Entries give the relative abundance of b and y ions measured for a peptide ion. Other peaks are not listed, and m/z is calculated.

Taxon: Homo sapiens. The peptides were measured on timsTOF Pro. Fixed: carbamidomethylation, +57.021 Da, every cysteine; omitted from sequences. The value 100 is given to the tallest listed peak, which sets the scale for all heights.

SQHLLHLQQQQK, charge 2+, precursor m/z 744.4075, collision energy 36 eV
275.17	31	y2
353.16	100	b3
403.23	43	y3
466.24	52	b4
531.29	32	y4
579.32	8	b5
716.38	51	b6
772.43	36	y6
829.47	19	b7
909.49	32	y7
957.53	15	b8
1022.57	27	y8
1135.66	24	y9
1272.72	15	y10

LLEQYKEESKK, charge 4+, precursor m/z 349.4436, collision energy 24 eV
362.24	43	y3
374.71	62	y6 2+
491.28	26	y4
584.80	75	y9 2+
620.32	100	y5
748.42	24	y6
911.48	59	y7

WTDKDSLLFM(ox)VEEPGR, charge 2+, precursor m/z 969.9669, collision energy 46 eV
403.16	37	b3
458.24	59	y4
531.26	30	b4
587.28	100	y5
646.28	50	b5
686.35	48	y6
1253.59	82	b10
1352.66	54	b11

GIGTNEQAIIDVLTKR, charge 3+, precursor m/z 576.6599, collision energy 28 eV
228.13	31	b3
329.18	6	b4
366.22	18	y6 2+
404.26	36	y3
422.77	15	y7 2+
443.22	11	b5
479.31	14	y8 2+
514.83	20	y9 2+
517.35	31	y4
572.27	22	b6
578.86	36	y10 2+
616.41	18	y5
643.38	38	y11 2+
700.40	11	y12 2+
731.44	100	y6
750.92	6	y13 2+
771.36	12	b8
779.43	47	y14 2+
844.53	45	y7
884.45	17	b9
957.61	26	y8
1028.65	12	y9
1112.56	5	b11
1156.70	5	y10
1285.75	7	y11

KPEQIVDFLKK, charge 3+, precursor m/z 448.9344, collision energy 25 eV
226.15	28	b2
275.21	32	y2
355.20	25	b3
375.23	17	y6 2+
388.29	23	y3
483.26	32	b4
535.36	41	y4
596.34	100	b5
608.85	63	y10 2+
650.39	51	y5
695.41	5	b6
749.46	60	y6
810.44	22	b7
1119.64	23	y9

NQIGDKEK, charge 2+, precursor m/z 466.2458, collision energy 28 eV
243.11	47	b2
276.16	100	y2
356.19	41	b3
404.25	90	y3
519.28	93	y4
576.30	17	y5
689.38	93	y6

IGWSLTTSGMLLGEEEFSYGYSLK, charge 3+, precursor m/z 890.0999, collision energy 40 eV
347.23	66	y3
357.19	58	b3
557.31	31	b5
567.31	100	y5
676.31	33	y11 2+
730.38	37	y6
759.40	10	b7
761.36	36	y13 2+
817.41	38	y7
817.90	54	y14 2+
846.44	30	b8
903.46	35	b9
964.48	62	y8
1005.97	9	y18 2+
1034.50	18	b10
1093.52	9	y9
1147.58	18	b11
1408.63	20	y12

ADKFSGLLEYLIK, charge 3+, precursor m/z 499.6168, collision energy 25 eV
260.20	74	y2
333.20	15	y5 2+
360.19	15	b7 2+
373.28	74	y3
389.74	32	y6 2+
462.23	61	b4
536.34	40	y4
665.39	68	y5
719.37	100	b7
778.47	42	y6
948.58	14	y8
1182.68	50	y10

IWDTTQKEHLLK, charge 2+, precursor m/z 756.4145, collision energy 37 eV
260.20	30	y2
300.17	35	b2
373.28	37	y3
415.20	100	b3
510.34	33	y4
516.25	9	b4
617.29	7	b5
639.38	68	y5
745.35	30	b6
767.48	37	y6
895.54	67	y7
996.58	28	y8
1002.49	18	b8
1097.63	21	y9
1139.55	25	b9
1212.66	46	y10
1252.63	8	b10

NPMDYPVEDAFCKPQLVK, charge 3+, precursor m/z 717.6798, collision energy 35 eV
246.18	11	y2
343.14	24	b3
356.74	44	y6 2+
359.27	9	y3
436.75	18	y7 2+
458.17	18	b4
487.32	25	y4
510.29	19	y8 2+
545.81	13	y9 2+
584.38	27	y5
603.32	27	y10 2+
621.23	18	b5
667.84	27	y11 2+
712.47	22	y6
717.38	52	y12 2+
718.29	12	b6
765.90	100	y13 2+
817.35	13	b7
847.43	28	y14 2+
872.50	8	y7
904.95	23	y15 2+
946.40	4	b8
953.43	17	b16 2+
970.47	34	y16 2+
1018.99	11	y17 2+
1019.57	11	y8
1061.42	9	b9
1090.61	4	y9
1205.63	10	y10
1279.53	15	b11
1334.68	4	y11
1433.75	16	y12

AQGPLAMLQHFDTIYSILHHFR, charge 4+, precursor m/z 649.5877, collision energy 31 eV
298.66	61	y4 2+
322.19	45	y2
355.20	100	y5 2+
411.74	33	y6 2+
455.26	44	y7 2+
459.25	73	y3
467.26	10	b5
524.27	35	b10 2+
536.79	29	y8 2+
538.30	21	b6
593.33	17	y9 2+
596.31	61	y4
597.81	25	b11 2+
643.85	36	y10 2+
669.34	21	b7
701.37	40	y11 2+
709.39	41	y5
774.90	94	y12 2+
822.47	65	y6
843.43	10	y13 2+
843.92	26	b15 2+
907.46	41	y14 2+
909.51	20	y7
910.48	8	b9
964.00	26	y15 2+
1029.52	17	y16 2+
1065.04	64	y17 2+
1072.57	29	y8
1121.58	25	y18 2+
1185.65	8	y9
1548.80	29	y12

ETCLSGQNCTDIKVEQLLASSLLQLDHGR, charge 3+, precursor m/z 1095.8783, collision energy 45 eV
369.20	43	y3
484.23	30	y4
504.21	28	b4
563.30	19	y10 2+
591.24	15	b5
597.31	15	y5
598.82	49	y11 2+
648.27	57	b6
725.37	31	y6
776.32	41	b7
803.86	35	b14 2+
838.45	51	y7
840.46	62	y15 2+
890.37	64	b8
951.54	30	y8
988.96	49	b17 2+
1010.58	46	y18 2+
1038.57	35	y9
1045.50	31	b18 2+
1081.02	69	b19 2+
1118.62	70	y20 2+
1124.53	100	b20 2+
1125.60	14	y10
1196.64	16	y11
1198.63	57	y21 2+
1255.66	32	y22 2+
1319.68	30	y23 2+
1348.20	27	y24 2+
1391.71	28	y25 2+

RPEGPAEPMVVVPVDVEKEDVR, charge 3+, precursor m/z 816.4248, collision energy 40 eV
274.19	51	y2
369.18	42	b7 2+
389.21	36	y3
417.71	47	b8 2+
483.23	66	b9 2+
518.26	62	y4
532.76	100	b10 2+
582.30	41	b11 2+
593.31	86	y10 2+
631.83	100	b12 2+
642.84	80	y11 2+
737.36	11	b7
807.43	43	y14 2+
855.96	49	y15 2+
965.45	52	b9
1064.52	23	b10
1163.59	61	b11
1185.61	58	y10
1262.66	53	b12